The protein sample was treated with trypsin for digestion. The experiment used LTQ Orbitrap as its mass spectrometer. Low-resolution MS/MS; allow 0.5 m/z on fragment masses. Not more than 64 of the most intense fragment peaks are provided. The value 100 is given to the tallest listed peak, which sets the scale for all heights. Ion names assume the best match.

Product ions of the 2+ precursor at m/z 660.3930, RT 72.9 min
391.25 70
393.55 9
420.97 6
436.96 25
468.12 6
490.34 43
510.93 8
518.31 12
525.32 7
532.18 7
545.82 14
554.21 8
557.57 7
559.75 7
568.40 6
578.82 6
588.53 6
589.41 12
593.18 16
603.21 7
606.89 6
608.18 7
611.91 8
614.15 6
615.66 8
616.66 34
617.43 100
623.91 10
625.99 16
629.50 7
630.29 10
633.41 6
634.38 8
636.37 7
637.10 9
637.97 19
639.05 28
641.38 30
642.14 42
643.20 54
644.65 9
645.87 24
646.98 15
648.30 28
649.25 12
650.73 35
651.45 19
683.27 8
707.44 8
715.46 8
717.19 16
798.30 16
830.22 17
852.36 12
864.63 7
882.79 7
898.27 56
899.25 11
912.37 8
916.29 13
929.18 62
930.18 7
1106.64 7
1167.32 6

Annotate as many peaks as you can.
391.25 (y3); 490.34 (y4); 589.41 (y5); 717.19 (y6); 554.21 (y9 2+); 603.21 (b5); 830.22 (b7); 929.18 (b8); 912.37 (b8-NH3); 651.45 (p-H2O 2+); 930.18 (b8 13C)

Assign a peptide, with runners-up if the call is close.
VLDQFQVVPLR[Label:13C(6)]
P(correct): 0.99

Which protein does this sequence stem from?
VPS10 domain-containing receptor SorCS2 (Sorcs2, Q9EPR5), residues 955 to 965.